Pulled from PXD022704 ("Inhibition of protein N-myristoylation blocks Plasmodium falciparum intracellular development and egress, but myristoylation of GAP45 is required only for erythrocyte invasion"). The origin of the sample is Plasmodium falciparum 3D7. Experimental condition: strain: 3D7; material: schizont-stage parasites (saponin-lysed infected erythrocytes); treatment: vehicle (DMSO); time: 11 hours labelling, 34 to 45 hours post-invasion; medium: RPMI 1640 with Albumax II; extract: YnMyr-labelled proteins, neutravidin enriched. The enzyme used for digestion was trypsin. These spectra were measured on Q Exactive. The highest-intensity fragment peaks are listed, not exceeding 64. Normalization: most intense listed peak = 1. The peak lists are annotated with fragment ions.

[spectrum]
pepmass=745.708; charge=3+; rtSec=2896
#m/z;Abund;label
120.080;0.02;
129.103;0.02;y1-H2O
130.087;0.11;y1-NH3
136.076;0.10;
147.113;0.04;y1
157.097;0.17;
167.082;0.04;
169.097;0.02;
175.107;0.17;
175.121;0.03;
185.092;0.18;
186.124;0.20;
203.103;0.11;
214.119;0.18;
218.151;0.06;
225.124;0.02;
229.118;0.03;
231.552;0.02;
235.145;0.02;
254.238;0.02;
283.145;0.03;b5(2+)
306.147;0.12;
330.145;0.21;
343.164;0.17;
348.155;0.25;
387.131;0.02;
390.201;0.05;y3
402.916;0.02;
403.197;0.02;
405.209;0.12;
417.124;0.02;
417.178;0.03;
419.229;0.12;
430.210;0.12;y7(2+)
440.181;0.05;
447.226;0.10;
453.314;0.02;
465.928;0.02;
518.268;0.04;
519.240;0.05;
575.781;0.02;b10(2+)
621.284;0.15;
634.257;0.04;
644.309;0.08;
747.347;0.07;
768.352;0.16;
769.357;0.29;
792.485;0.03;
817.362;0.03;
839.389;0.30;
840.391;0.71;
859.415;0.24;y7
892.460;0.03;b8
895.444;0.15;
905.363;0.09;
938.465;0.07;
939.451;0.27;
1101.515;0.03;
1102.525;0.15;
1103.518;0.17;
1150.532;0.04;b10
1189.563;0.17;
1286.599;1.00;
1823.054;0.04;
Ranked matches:
* GQHEIVEVEEILPEDKNEK - 80%
* GQHEIVEVEEIIPEDKNEK - 5%
I/L variants: identical fragment masses.
Measured neutral mass: 2234.102 Da